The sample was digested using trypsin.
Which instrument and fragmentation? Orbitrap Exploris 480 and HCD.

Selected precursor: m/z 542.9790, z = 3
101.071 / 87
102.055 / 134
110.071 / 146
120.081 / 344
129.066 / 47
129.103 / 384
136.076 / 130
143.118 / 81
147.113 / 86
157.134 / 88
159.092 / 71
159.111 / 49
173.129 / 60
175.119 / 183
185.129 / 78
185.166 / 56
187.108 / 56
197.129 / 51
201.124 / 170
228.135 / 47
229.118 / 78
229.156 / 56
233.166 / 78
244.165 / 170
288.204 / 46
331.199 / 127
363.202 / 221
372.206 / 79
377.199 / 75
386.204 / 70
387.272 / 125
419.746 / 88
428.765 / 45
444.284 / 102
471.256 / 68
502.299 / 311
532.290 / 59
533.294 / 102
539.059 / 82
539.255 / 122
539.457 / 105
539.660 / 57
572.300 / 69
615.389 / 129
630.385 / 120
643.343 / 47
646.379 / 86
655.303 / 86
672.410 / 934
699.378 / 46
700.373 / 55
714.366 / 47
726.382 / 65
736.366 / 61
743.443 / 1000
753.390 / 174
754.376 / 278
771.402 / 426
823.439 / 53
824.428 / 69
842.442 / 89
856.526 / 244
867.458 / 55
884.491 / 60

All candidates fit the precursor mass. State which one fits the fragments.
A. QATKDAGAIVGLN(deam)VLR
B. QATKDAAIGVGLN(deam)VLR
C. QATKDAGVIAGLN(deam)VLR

QATKDAGVIAGLN(deam)VLR (C).

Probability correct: 0.99
Labelled peaks:
| m/z | ion |
|---|---|
| 175.119 | y1 |
| 288.204 | y2 |
| 387.272 | y3 |
| 502.299 | y4 |
| 615.389 | y5 |
| 672.410 | y6 |
| 743.443 | y7 |
| 856.526 | y8 |
| 428.765 | y8^2 |
| 771.402 | b8 |
| 386.204 | b8^2 |
| 884.491 | b9 |
| 655.303 | b7-17 |
| 753.390 | b8-18 |
| 754.376 | b8-17 |
| 377.199 | b8-18^2 |
| 867.458 | b9-17 |
| 101.071 | a1 |
| 129.066 | int AG |
| 157.134 | int IA-28 |
| 185.129 | int IA |
| 201.124 | int LN(deam)-28 |
| 228.135 | int AGV |
| 229.118 | int LN(deam) |